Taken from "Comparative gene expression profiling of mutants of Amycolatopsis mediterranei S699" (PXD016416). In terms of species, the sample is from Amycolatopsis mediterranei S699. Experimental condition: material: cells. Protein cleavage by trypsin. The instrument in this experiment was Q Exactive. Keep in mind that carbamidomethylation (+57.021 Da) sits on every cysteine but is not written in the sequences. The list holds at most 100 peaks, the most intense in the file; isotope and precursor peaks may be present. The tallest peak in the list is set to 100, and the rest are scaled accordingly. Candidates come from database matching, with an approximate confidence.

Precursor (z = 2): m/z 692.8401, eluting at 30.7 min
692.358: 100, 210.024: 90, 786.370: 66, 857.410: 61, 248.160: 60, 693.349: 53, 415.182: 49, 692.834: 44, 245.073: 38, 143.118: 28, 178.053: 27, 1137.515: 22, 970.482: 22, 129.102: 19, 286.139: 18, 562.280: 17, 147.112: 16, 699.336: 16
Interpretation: GLDEIASHAQDTK, probability 99%
Modifications: none
Calculated monoisotopic mass: 1383.6630 Da
Precursor error: +1.9 ppm
Explained intensity: 59%
Bonds covered: 8 of 12
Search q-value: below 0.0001
Protein match: Transcription-repair-coupling factor (mfd, A0A9R0P5Z1)
Protein positions: 341-353
Measured neutral mass: 1383.666 Da
Order not fixed by the main ion series: G1-D3, A9-D11
Assigned peaks:
786.370	y7
857.410	y8
248.160	y2
415.182	b4
692.834	precursor^2
143.118	a2
1137.515	b11
970.482	y9
129.102	y1-18
286.139	b3
562.280	y5
147.112	y1
699.336	y6